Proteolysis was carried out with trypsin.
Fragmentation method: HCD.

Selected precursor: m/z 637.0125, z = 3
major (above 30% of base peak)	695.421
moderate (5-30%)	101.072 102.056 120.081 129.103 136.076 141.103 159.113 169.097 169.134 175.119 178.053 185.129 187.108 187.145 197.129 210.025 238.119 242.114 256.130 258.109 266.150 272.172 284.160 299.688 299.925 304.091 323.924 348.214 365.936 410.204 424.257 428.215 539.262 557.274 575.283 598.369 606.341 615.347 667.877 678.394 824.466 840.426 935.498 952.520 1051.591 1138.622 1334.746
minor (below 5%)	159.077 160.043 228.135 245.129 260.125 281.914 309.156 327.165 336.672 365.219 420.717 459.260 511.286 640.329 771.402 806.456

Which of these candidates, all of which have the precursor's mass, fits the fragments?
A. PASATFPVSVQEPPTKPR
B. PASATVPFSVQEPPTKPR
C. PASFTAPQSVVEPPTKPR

Option A: PASATFPVSVQEPPTKPR. Matches (b and y ions) = 18 for A, 15 for B and 12 for C.

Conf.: secure, 99%
Annotated peaks: imm Q 101.072 | imm E 102.056 | imm F 120.081 | a2 141.103 | int AS 159.077 | int VS-CO 159.113 | b2 169.097 | int PV-CO 169.134 | y1 175.119 | int VS 187.108 | int PV 197.129 | a3 228.135 | b3-H2O 238.119 | int SAT-H2O 242.114 | int FP 245.129 | b3 256.130 | int QE 258.109 | int SAT 260.125 | int PVS-H2O 266.150 | y2 272.172 | int PVS 284.160 | y5 2+ 299.688 | b4-H2O 309.156 | b4 327.165 | y6 2+ 348.214 | b5-H2O 410.204 | int PPTK 424.257 | b5 428.215 | int PVSVQ 511.286 | b6-H2O 557.274 | b6 575.283 | y5 598.369 | int PVSVQE 640.329 | y12 2+ 667.877 | y6-NH3 678.394 | y6 695.421 | b8 771.402 | y7-H2O 806.456 | y7 824.466 | b9-H2O 840.426 | y8-NH3 935.498 | y8 952.520 | y9 1051.591 | y10 1138.622 | y12 1334.746